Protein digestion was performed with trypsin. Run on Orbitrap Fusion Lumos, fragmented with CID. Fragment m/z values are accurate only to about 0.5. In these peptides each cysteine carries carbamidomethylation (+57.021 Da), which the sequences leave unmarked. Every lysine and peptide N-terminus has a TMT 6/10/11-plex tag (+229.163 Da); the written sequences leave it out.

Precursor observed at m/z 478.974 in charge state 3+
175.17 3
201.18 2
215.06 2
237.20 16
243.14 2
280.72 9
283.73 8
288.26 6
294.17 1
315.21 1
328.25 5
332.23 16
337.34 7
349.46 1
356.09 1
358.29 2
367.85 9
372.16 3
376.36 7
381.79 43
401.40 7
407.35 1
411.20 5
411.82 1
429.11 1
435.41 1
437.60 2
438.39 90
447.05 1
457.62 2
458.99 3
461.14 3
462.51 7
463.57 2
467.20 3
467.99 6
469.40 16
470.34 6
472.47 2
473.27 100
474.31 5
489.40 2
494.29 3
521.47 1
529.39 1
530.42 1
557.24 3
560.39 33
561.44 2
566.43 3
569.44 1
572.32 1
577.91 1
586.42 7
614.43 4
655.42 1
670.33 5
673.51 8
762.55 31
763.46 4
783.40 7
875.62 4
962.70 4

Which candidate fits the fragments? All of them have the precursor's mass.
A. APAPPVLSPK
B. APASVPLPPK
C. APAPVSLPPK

APAPPVLSPK (A).

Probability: 99%
Peak labels:
  237.20 y_2++
  280.72 y_3++
  332.23 b_5++
  337.34 y_4++
  358.29 y_1-H2O+
  376.36 y_1+
  381.79 b_6++
  438.39 b_7++
  469.40 b_3+
  470.34 b_3+ 13C
  560.39 y_3+
  561.44 y_3+ 13C
  566.43 b_4+
  673.51 y_4+
  762.55 b_6+
  763.46 b_6+ 13C
  875.62 b_7+
  962.70 b_8+